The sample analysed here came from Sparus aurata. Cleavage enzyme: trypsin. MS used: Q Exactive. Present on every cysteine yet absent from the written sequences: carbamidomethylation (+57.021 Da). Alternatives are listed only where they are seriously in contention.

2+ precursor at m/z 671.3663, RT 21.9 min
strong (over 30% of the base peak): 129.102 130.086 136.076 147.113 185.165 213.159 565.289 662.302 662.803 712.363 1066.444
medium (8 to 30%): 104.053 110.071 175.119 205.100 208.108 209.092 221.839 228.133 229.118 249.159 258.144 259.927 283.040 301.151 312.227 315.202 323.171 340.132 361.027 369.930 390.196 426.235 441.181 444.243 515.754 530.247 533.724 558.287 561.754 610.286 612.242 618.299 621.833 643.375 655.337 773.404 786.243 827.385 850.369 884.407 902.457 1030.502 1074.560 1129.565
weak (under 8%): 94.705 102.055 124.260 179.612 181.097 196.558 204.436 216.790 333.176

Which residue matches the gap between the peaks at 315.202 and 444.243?
The interval measures 129.041 and matches glutamate (E), residue mass 129.043.

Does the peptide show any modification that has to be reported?
None.

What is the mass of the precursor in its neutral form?
Result 1340.718 Da; calc: (m/z − 1.00728) × 2.

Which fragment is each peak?
147.113 y1, 315.202 y3, 444.243 y4, 643.375 y6, 1030.502 y9, 515.754 y9++, 1129.565 y10, 565.289 y10++, 621.833 y11++, 213.159 b2, 312.227 b3, 129.102 y1-H2O, 130.086 y1-NH3, 426.235 y4-H2O, 185.165 a2, 102.055 imm E

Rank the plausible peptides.
VIVEEEAKEPAK
Confidence: confident, 99%

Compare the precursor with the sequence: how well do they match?
A theoretical m/z of 671.3666 puts the error at -0.5 ppm.

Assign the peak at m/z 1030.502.
The ion at m/z 1030.502 is y9, corresponding to the last 9 residues (EEEAKEPAK), charge 1+.